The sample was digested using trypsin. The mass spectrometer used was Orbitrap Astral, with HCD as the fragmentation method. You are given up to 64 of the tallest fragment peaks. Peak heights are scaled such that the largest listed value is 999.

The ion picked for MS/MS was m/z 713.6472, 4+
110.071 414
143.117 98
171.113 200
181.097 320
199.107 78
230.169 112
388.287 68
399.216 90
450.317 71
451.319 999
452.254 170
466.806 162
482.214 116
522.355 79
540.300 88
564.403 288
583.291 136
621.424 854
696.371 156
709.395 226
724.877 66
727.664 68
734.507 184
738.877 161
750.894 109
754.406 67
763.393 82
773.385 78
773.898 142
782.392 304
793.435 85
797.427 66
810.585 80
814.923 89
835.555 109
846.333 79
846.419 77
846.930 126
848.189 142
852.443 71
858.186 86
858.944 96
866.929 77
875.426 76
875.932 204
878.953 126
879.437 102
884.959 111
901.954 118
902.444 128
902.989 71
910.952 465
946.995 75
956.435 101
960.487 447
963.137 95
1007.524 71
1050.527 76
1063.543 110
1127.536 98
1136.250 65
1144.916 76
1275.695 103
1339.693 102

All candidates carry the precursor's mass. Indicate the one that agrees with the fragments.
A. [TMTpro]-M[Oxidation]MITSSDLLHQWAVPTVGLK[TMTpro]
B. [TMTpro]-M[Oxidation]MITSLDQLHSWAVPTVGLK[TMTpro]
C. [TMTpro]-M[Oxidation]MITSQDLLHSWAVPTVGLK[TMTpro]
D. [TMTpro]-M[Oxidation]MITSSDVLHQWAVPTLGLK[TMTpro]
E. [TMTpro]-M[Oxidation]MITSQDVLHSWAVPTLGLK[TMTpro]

E
Matches (b and y ions) = 7 for A, 7 for B, 8 for C, 14 for D and 17 for E.

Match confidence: fairly confident
Marked peaks: 110.07 = immonium H, 143.12 = int AV-CO, 171.11 = int AV, 181.10 = int PT-H2O, 199.11 = int PT, 451.32 = y1, 452.25 = b1, 466.81 = y6²⁺, 482.21 = int HSWA, 564.40 = y2, 583.29 = b2, 621.42 = y3, 696.37 = b3, 709.40 = precursor-NH3⁴⁺, 734.51 = y4, 738.88 = b10²⁺, 773.39 = b11-H2O²⁺, 782.39 = b11²⁺, 797.43 = b4, 835.56 = y5, 866.93 = b12-NH3²⁺, 875.43 = b12²⁺, 901.95 = b13-H2O²⁺, 902.44 = b13-NH3²⁺, 910.95 = b13²⁺, 960.49 = b14²⁺, 1050.53 = b16-H2O²⁺, 1063.54 = b7-CH4SO, 1127.54 = b7, 1275.70 = b9-CH4SO, 1339.69 = b9